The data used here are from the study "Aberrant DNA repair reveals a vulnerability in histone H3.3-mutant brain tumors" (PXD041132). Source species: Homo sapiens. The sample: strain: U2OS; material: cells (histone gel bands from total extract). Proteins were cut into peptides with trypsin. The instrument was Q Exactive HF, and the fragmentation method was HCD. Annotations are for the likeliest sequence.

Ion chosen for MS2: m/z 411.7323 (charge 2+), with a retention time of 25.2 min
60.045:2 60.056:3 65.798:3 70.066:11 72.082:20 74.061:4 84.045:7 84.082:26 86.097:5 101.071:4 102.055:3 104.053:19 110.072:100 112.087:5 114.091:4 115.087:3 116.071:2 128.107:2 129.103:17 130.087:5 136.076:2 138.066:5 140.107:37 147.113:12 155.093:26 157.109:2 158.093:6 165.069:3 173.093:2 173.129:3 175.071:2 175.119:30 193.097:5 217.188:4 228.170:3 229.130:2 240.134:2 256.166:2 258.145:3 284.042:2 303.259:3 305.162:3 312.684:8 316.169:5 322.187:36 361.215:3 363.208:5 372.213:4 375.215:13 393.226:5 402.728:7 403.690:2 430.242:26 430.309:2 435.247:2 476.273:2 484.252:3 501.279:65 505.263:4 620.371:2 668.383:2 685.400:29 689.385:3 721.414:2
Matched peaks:
y1 +R 175.119
y4 +PSA 430.242
y5 +A 501.279
y6 +K(prop) 685.400
b2 +HK(prop) 322.187
b3 +A 393.226
y1-H2O 157.109
y1-NH3 158.093
y2-NH3 229.130
y5-NH3 484.252
b2-NH3 305.162
b3-H2O 375.215
precursor-H2O²⁺ 402.728
int K(prop)A-CO 228.170
int K(prop)A 256.166
S immonium 60.045
P immonium 70.066
H immonium 110.072
R-NH3 immonium 112.087
Candidate: HK(prop)APSAR
ID confidence: 90%
Formula: C35H59N13O10; Precursor mass error: -0.9 ppm; From protein: KH domain-containing, RNA-binding, signal transduction-associated protein 3 (KHDRBS3, O75525); Organism: Homo sapiens